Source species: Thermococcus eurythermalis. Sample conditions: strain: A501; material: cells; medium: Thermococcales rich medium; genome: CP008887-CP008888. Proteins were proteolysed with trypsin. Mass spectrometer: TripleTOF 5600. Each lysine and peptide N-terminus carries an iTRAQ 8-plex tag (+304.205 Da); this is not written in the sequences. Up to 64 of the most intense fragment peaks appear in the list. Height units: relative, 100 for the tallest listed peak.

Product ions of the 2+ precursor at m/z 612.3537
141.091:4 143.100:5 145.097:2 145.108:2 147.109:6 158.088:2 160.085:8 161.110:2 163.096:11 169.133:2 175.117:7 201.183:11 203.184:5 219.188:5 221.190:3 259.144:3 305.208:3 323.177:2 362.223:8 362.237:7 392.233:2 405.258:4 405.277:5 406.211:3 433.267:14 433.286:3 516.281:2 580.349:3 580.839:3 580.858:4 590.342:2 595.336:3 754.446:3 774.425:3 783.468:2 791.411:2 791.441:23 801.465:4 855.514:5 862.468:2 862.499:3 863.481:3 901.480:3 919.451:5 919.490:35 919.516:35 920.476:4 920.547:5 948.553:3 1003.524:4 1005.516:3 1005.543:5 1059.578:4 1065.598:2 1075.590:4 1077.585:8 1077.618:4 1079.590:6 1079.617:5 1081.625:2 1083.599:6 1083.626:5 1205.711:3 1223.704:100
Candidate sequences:
  GAPVTAFTR, confident
Chemical formula: C48[13C]7H90N15[15N]O15 | Calculated mass: 1222.6977 Da | Mass error: -3.9 ppm | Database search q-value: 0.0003
Interpreted peaks:
141.091 4 n/a
143.100 5 n/a
145.097 2 n/a
145.108 2 n/a
147.109 6 n/a
158.088 2 n/a
160.085 8 n/a
161.110 2 n/a
163.096 11 n/a
169.133 2 n/a
175.117 7 y1
201.183 11 n/a
203.184 5 n/a
219.188 5 n/a
221.190 3 n/a
259.144 3 y2-NH3
305.208 3 tag ion
323.177 2 n/a
362.223 8 n/a
362.237 7 b1
392.233 2 n/a
405.258 4 n/a
405.277 5 a2
406.211 3 y3-NH3
433.267 14 b2
433.286 3 n/a
516.281 2 n/a
580.349 3 n/a
580.839 3 n/a
580.858 4 n/a
590.342 2 n/a
595.336 3 n/a
754.446 3 n/a
774.425 3 y7-NH3
783.468 2 b6-H2O
791.411 2 n/a
791.441 23 y7
801.465 4 b6
855.514 5 n/a
862.468 2 y8
862.499 3 n/a
863.481 3 n/a
901.480 3 n/a
919.451 5 n/a
919.490 35 n/a
919.516 35 n/a
920.476 4 n/a
920.547 5 a7
948.553 3 b7
1003.524 4 n/a
1005.516 3 n/a
1005.543 5 n/a
1059.578 4 n/a
1065.598 2 n/a
1075.590 4 n/a
1077.585 8 n/a
1077.618 4 n/a
1079.590 6 n/a
1079.617 5 n/a
1081.625 2 n/a
1083.599 6 n/a
1083.626 5 n/a
1205.711 3 n/a
1223.704 100 n/a